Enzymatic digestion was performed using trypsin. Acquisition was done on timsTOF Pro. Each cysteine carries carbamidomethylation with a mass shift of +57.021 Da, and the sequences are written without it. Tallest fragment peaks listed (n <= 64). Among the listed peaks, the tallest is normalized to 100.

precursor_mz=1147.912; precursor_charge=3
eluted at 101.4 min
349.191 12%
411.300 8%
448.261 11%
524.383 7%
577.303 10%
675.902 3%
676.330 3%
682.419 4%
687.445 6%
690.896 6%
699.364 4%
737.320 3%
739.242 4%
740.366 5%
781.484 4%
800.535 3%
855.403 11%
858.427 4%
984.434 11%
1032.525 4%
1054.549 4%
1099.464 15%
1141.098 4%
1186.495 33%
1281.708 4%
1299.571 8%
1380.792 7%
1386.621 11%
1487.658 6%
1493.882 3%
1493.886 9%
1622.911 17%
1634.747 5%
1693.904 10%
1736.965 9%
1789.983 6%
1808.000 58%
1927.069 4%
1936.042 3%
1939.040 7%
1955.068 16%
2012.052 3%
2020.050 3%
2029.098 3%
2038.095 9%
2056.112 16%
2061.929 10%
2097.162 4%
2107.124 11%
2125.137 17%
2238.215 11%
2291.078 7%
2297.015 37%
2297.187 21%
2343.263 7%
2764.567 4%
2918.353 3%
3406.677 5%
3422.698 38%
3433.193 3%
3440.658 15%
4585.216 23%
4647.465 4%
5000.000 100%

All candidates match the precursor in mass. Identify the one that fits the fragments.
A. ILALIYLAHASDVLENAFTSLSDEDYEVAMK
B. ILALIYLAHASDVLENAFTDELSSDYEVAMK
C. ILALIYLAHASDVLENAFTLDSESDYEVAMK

The answer is A, ILALIYLAHASDVLENAFTSLSDEDYEVAMK. Matched b and y fragment ions: 28 for A, 23 for B and 23 for C.

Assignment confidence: 99%
Peak labels:
mz,ion
349.191,y(3)
448.261,y(4)
577.303,y(5)
740.366,y(6)
855.403,y(7)
984.434,y(8)
1099.464,y(9)
1186.495,y(10)
1299.571,y(11)
1386.621,y(12)
1487.658,y(13)
1634.747,y(14)
2061.929,y(18)
2918.353,y(26)
411.300,b(4)
524.383,b(5)
687.445,b(6)
800.535,b(7)
1281.708,b(12)
1380.792,b(13)
690.896,b(13)^2
1493.882,b(14)
1622.911,b(15)
1736.965,b(16)
1808.000,b(17)
1955.068,b(18)
2056.112,b(19)
2343.263,b(22)
1789.983,b(17)-H2O
2038.095,b(19)-H2O
2125.137,b(20)-H2O
2238.215,b(21)-H2O
1927.069,a(18)